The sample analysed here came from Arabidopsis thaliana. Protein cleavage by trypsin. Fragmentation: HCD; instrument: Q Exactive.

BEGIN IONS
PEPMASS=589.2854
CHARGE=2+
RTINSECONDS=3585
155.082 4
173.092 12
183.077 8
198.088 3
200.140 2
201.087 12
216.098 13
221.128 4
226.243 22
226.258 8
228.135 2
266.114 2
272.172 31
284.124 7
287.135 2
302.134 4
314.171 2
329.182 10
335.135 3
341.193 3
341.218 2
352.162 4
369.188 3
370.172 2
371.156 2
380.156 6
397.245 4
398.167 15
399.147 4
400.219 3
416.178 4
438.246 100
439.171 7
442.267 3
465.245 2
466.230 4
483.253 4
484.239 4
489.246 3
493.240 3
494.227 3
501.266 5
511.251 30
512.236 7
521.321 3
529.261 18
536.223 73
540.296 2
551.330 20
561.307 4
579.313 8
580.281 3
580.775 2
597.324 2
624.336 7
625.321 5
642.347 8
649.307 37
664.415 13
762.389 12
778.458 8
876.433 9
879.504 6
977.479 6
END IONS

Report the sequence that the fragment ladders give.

The precursor appears at m/z 589.2854 with charge 2+; its neutral mass is 1176.556 Da.

y series (read from the C-terminus; start 19.018, water plus a proton):
y2 272.172: +253.154 = maybe P + R; order not shown
y3 439.171: +166.999 = S(+79.97)
y4 536.223: +97.052 = P
y5 649.307: +113.084 = L/I
y6 762.389: +113.082 = L/I
y7 876.433: +114.044 = N
y8 977.479: +101.046 = T
Taking the last y ion from MH+ leaves 200.08 = maybe A + E; order not shown

b series, reading in from the N-terminus, initial value a proton (1.007):
b2 201.087: +200.080 = maybe A + E; order not shown
b3 302.134: +101.047 = T
b4 416.178: +114.044 = N
b5 529.261: +113.083 = L/I
b6 642.347: +113.086 = L/I

Combined: [gap 200.080]TNLLPS[+79.9663][gap 253.154]. These steps give only the mass of each gap. Read L as L or I.

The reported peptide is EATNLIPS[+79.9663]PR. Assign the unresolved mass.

200.080 = EA (calculated 200.080)
253.154 = PR (calculated 253.154)
Calculated mass 1176.554 Da; observed 1176.556 Da.

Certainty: secure, 99%
What each peak is:
y2 272.17
y3 439.17
y4 536.22
y5 649.31
y6 762.39
y7 876.43
y8 977.48
y8²⁺ 489.25
b2 201.09
b3 302.13
b4 416.18
b5 529.26
b6 642.35
y3-H3PO4 341.19
y4-H3PO4 438.25
y5-H3PO4 551.33
y6-H3PO4 664.42
y7-H3PO4 778.46
y8-H3PO4 879.50
b2-H2O 183.08
b3-H2O 284.12
b4-H2O 398.17
b4-NH3 399.15
b5-H2O 511.25
b5-NH3 512.24
b6-H2O 624.34
b6-NH3 625.32
a2 173.09
a5 501.27
precursor-H3PO4²⁺ 540.30
precursor-H2O²⁺ 580.28
precursor-NH3²⁺ 580.78
int. TN-H2O 198.09
int. NL-CO 200.14
int. TN 216.10
int. NL 228.14
int. ATN 287.14
int. TNL 329.18
int. NLI 341.22
int. ATNL 400.22
int. TNLI 442.27